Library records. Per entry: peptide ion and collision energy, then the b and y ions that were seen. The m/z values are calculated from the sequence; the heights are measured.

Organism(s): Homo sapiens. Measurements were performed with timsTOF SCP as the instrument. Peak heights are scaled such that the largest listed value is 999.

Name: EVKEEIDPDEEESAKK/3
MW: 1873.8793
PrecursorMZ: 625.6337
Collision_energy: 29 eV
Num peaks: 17
346.2449 794 y3
357.2133 602 b3
422.2083 692 b7^2
433.2769 615 y4
486.2558 993 b4
516.7458 935 y9^2
562.3195 737 y5
574.2593 781 y10^2
615.2985 929 b5
691.3621 775 y6
759.8439 819 y13^2
820.4047 647 y7
823.8914 999 y14^2
843.4094 269 b7
940.4622 58 b8
1032.4844 435 y9
1055.4891 493 b9

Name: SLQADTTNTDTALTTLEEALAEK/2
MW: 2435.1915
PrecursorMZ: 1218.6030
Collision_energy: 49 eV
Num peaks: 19
276.1554 685 y2
329.1819 870 b3
347.1925 999 y3
400.2191 596 b4
460.2766 604 y4
515.2460 443 b5
531.3137 516 y5
616.2937 572 b6
660.3563 878 y6
717.3414 717 b7
789.3989 628 y7
831.3843 338 b8
902.4829 548 y8
932.4319 218 b9
1003.5306 620 y9
1047.4589 758 b10
1104.5782 451 y10
1148.5066 564 b11
1332.6278 387 b13

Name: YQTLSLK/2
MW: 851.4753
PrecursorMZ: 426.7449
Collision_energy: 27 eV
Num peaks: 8
260.1969 945 y2
292.1292 784 b2
347.2289 945 y3
393.1768 591 b3
460.3130 849 y4
561.3607 945 y5
593.2930 655 b5
689.4192 999 y6

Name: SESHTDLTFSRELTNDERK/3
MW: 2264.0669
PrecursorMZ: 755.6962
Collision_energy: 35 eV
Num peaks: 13
304.1139 593 b3
432.2565 375 y3
441.1729 487 b4
542.2205 393 b5
695.8153 537 b12^2
748.3786 774 y12^2
804.9207 999 y13^2
862.4341 718 y14^2
871.3792 306 b8
875.4581 275 y7
912.9579 937 y15^2
917.4161 406 b16^2
981.4874 281 y16^2

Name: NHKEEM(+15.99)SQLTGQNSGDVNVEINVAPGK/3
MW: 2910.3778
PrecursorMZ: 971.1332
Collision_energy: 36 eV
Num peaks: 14
252.1091 839 b2
301.1870 846 y3
372.2242 715 y4
557.2533 999 b9^2
698.4196 408 y7
700.3171 66 b12^2
785.3246 365 b6
827.4622 700 y8
886.8788 795 b16^2
899.9501 489 y18^2
1040.5735 481 y10
1113.4994 532 b9
1271.5685 510 b11
1306.1063 715 b24^2